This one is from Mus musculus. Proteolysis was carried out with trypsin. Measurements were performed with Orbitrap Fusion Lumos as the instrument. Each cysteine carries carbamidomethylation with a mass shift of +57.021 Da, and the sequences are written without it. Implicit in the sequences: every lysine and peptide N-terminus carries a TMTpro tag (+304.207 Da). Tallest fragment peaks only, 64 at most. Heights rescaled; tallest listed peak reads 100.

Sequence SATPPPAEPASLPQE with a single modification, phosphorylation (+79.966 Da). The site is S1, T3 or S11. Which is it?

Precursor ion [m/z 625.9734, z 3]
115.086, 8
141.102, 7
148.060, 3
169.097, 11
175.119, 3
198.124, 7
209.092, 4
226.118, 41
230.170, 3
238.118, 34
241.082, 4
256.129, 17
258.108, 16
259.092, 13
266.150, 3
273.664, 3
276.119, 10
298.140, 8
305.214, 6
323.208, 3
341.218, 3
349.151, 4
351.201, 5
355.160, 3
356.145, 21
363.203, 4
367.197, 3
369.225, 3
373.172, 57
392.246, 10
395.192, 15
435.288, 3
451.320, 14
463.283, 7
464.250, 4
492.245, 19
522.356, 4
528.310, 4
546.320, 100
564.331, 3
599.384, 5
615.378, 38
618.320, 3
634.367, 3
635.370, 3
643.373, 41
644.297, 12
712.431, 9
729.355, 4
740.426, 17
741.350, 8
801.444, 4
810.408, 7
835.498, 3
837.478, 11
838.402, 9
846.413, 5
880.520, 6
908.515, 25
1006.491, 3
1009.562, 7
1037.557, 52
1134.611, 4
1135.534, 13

The observation of b1 at 392.246 and b2 at 463.283 is consistent with T3 and inconsistent with S1. Localization to T3 is in line with b3 at 644.297, b5 at 838.402 and b8 at 1135.534; localization to S11 is not. Site = T3; peptide = SAT[Phospho]PPPAEPASLPQE.

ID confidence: 0.99
Assigned peaks: 141.102 internal-PA-CO, 148.060 y1, 169.097 internal-PA, 198.124 internal-PQ-CO, 226.118 internal-PQ, 238.118 internal-PAS-H2O, 256.129 internal-PAS, 258.108 y2-H2O, 259.092 y2-NH3, 266.150 internal-PPA, 276.119 y2, 298.140 internal-PAE, 305.214 cleaved tag, 355.160 y3-H2O, 356.145 y3-NH3, 363.203 internal-PPPA, 373.172 y3, 392.246 b1, 395.192 internal-PPAE, 435.288 a2, 463.283 b2, 492.245 internal-PPPAE, 546.320 b3-H3PO4, 643.373 b4-H3PO4, 644.297 b3, 740.426 b5-H3PO4, 741.350 b4, 810.408 a5, 837.478 b6-H3PO4, 838.402 b5, 908.515 b7-H3PO4, 1006.491 b7, 1037.557 b8-H3PO4, 1134.611 b9-H3PO4, 1135.534 b8